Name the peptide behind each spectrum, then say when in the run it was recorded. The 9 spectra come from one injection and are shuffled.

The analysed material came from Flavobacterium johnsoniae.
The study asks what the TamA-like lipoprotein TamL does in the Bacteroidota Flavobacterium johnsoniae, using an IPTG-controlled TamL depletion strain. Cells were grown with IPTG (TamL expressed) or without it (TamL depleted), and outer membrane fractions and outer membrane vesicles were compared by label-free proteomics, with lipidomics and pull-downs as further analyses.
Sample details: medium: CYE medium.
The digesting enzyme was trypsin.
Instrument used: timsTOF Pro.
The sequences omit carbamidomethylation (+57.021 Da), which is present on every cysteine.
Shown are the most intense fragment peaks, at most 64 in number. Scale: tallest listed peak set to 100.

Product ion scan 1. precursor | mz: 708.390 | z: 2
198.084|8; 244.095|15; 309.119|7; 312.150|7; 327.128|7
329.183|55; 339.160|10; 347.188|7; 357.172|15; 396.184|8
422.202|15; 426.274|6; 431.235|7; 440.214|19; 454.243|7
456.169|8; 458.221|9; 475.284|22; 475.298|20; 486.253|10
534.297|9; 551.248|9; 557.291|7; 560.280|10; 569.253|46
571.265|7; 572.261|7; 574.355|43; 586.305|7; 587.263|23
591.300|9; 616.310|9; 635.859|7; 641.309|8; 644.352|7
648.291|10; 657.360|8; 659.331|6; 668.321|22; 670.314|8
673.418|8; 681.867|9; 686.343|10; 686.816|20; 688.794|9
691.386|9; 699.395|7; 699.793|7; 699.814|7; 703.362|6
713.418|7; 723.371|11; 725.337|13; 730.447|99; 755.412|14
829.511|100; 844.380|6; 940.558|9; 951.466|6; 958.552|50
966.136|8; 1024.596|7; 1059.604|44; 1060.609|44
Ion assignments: 475.284 [y4], 574.355 [y5], 673.418 [y6], 730.447 [y7], 829.511 [y8], 958.552 [y9], 1059.604 [y10], 244.095 [b3], 357.172 [b4], 458.221 [b5], 587.263 [b6], 686.343 [b7], 713.418 [y7-NH3], 940.558 [y9-H2O], 339.160 [b4-H2O], 440.214 [b5-H2O], 569.253 [b6-H2O], 668.321 [b7-H2O], 725.337 [b8-H2O], 329.183 [a4], 699.395 [p-H2O 2+], 1060.609 [y10 13C]
Plausible peptides:
1) EGGLTEVGVVNLTK (near certain, 99%)
tR = 61.8 min

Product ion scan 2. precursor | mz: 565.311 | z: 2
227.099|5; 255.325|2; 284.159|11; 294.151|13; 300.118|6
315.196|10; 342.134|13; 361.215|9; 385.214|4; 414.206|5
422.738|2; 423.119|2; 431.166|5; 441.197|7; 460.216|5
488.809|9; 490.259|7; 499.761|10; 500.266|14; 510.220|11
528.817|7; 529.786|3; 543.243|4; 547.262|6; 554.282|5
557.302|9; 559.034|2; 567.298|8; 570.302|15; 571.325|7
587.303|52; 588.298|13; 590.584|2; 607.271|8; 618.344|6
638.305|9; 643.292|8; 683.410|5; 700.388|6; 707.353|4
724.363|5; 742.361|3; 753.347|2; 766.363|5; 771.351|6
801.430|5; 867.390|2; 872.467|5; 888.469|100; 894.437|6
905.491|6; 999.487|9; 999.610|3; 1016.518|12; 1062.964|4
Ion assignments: 490.259 [y4], 587.303 [y5], 294.151 [y5 2+], 700.388 [y6], 801.430 [y7], 888.469 [y8], 1016.518 [y9], 999.487 [y9-NH3], 499.761 [y9-H2O 2+], 441.197 [int PEDV]
Plausible peptides:
1) IQSTLPEDVK (near certain, 99%)
tR = 31.6 min

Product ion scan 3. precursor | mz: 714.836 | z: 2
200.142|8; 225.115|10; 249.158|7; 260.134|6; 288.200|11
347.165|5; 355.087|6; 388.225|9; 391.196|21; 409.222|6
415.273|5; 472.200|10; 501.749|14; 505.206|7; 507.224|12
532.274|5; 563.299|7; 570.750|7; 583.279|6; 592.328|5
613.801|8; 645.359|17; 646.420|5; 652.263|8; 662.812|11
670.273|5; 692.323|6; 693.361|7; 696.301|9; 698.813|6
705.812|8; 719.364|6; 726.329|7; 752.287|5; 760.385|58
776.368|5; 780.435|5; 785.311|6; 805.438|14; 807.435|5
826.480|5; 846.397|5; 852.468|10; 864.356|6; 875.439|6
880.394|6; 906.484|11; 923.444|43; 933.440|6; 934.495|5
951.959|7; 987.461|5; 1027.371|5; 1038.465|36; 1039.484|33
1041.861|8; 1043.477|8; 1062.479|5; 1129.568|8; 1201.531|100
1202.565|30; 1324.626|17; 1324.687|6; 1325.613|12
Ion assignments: 288.200 [y2], 532.274 [y4], 645.359 [y5], 760.385 [y6], 923.444 [y7], 1038.465 [y8], 1201.531 [y9], 391.196 [b3], 652.263 [b5-NH3], 200.142 [a2]
Plausible peptides:
1) NIYDYDLEDLR (near certain, 99%)
tR = 66.0 min

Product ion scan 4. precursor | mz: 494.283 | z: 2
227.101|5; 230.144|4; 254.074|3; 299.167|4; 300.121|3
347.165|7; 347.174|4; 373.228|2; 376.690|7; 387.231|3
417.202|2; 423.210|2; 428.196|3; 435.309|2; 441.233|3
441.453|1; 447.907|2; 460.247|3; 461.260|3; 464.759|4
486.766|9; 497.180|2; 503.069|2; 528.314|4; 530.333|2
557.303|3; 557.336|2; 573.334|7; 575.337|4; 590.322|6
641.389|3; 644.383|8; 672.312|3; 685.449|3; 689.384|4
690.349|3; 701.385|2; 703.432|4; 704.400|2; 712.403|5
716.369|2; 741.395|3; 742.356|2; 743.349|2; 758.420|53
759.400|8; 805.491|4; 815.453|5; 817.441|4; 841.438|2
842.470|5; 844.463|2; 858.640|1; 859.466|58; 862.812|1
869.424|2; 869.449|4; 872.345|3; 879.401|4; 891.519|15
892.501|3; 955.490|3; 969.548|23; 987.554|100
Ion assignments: 347.165 [y3], 460.247 [y4], 573.334 [y5], 644.383 [y6], 701.385 [y7], 758.420 [y8], 859.466 [y9], 528.314 [b6], 641.389 [b7], 741.395 [y8-NH3], 841.438 [y9-H2O], 987.554 [p]
Plausible peptides:
1) KTGGALLGDR (near certain, 99%)
tR = 14.2 min

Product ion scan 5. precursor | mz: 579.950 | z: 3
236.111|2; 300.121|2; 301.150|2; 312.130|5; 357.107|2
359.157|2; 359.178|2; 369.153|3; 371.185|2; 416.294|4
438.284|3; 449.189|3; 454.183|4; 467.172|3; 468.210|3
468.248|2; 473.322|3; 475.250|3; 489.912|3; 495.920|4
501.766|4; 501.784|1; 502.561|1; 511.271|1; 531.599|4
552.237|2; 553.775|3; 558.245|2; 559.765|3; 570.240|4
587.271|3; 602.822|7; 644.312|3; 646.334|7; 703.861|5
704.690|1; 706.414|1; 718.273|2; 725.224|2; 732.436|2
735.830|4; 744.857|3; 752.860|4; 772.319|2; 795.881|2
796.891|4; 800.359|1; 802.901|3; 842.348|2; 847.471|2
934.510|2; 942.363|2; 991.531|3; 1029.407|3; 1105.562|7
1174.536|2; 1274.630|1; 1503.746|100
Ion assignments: 416.294 [y3], 473.322 [y4], 732.436 [y7], 847.471 [y8], 934.510 [y9], 991.531 [y10], 1105.562 [y11], 602.822 [y12 2+], 646.334 [y13 2+], 703.861 [y14 2+], 1503.746 [y15], 795.881 [y16 2+], 1274.630 [y13-NH3], 300.121 [int SPD], 301.150 [int SVN]
Plausible peptides:
1) FSPDSVNGSDSTAGLKR (near certain, 99%)
tR = 29.4 min

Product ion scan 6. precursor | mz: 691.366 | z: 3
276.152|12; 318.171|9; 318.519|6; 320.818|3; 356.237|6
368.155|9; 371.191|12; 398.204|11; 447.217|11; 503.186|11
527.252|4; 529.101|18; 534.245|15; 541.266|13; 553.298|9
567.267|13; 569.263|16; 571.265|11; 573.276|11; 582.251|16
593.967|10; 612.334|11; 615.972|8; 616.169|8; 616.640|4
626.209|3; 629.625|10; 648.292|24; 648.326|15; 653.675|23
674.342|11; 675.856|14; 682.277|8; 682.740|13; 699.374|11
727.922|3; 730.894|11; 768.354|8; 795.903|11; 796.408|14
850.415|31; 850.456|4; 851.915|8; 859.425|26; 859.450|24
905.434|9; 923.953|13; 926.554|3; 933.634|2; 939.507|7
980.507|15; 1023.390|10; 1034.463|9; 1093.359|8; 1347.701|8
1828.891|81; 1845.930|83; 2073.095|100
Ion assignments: 318.171 [y3], 447.217 [y4], 534.245 [y5], 648.292 [y6], 905.434 [y8], 1034.463 [y9], 1347.701 [y12], 674.342 [y12 2+], 730.894 [y13 2+], 859.425 [y15 2+], 1845.930 [y16], 615.972 [y16 3+], 653.675 [y17 3+], 612.334 [b5], 850.415 [y15-H2O 2+], 1828.891 [y16-NH3], 371.191 [int QEI]
Plausible peptides:
1) IIQQEISLIEKENSENGK (near certain, 99%)
tR = 55.5 min

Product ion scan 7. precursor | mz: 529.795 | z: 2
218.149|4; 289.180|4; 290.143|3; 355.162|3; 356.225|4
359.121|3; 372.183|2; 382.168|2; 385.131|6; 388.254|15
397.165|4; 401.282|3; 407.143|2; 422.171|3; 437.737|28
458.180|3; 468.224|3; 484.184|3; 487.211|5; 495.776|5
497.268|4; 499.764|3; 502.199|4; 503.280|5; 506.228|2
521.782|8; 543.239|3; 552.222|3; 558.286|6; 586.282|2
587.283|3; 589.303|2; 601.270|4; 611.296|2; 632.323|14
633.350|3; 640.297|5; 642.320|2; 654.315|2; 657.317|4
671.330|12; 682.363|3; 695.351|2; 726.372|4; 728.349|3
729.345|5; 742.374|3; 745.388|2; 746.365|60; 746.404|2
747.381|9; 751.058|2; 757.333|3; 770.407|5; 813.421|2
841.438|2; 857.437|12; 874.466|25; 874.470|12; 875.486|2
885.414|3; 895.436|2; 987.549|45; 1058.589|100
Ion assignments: 218.149 [y2], 388.254 [y4], 503.280 [y5], 632.323 [y6], 746.365 [y7], 874.466 [y8], 437.737 [y8 2+], 987.549 [y9], 671.330 [b6], 770.407 [b7], 841.438 [b8], 728.349 [y7-H2O], 729.345 [y7-NH3], 857.437 [y8-NH3], 356.225 [int LKN], 359.121 [int NED], 487.211 [int KNED]
Plausible peptides:
1) ALKNEDVAAK (near certain, 99%)
tR = 7.9 min

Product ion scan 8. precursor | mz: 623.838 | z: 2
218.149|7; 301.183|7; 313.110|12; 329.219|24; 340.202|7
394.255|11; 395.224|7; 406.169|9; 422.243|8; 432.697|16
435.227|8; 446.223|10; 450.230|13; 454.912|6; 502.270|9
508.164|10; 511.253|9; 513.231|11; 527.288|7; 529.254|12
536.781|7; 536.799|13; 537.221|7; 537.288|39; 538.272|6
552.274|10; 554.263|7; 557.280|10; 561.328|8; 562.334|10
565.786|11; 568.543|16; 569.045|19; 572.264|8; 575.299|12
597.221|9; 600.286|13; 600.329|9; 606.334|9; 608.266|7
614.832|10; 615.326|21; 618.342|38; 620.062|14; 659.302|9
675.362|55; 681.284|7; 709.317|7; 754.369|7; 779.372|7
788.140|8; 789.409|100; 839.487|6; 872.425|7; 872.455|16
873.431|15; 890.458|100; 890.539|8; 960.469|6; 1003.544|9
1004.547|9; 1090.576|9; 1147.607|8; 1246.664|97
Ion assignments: 218.149 [y2], 561.328 [y5], 618.342 [y6], 675.362 [y7], 789.409 [y8], 890.458 [y9], 1003.544 [y10], 502.270 [y10 2+], 1090.576 [y11], 1147.607 [y12], 301.183 [y3-H2O], 600.329 [y6-H2O], 872.455 [y9-H2O], 873.431 [y9-NH3], 536.781 [y11-H2O 2+], 565.786 [y12-NH3 2+], 614.832 [p-H2O 2+], 615.326 [p-NH3 2+], 1246.664 [p], 1004.547 [y10 13C]
Plausible peptides:
1) VGSLTNGGELTAK (near certain, 99%)
tR = 30.3 min

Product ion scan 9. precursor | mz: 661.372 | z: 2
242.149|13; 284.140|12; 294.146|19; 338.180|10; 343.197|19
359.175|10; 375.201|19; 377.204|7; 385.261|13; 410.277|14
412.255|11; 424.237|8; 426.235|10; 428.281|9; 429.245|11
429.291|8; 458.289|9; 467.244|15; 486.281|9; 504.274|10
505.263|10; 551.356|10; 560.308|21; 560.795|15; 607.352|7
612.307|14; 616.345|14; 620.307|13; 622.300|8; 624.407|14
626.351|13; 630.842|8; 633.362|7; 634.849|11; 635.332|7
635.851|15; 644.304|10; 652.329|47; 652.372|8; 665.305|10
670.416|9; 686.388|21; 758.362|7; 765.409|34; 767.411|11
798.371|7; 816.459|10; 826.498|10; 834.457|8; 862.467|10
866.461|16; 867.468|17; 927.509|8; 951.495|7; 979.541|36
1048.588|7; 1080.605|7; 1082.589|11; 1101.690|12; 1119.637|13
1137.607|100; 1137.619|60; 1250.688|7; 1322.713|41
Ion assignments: 377.204 [y3], 505.263 [y4], 652.329 [y5], 765.409 [y6], 866.461 [y7], 979.541 [y8], 1080.605 [y9], 1137.619 [y10], 1250.688 [y11], 242.149 [b3], 343.197 [b4], 670.416 [b7], 560.308 [y10-H2O 2+], 560.795 [y10-NH3 2+], 652.372 [p-H2O 2+], 867.468 [y7 13C]
Plausible peptides:
1) AIGTLTLFQTEK (near certain, 99%)
tR = 69.7 min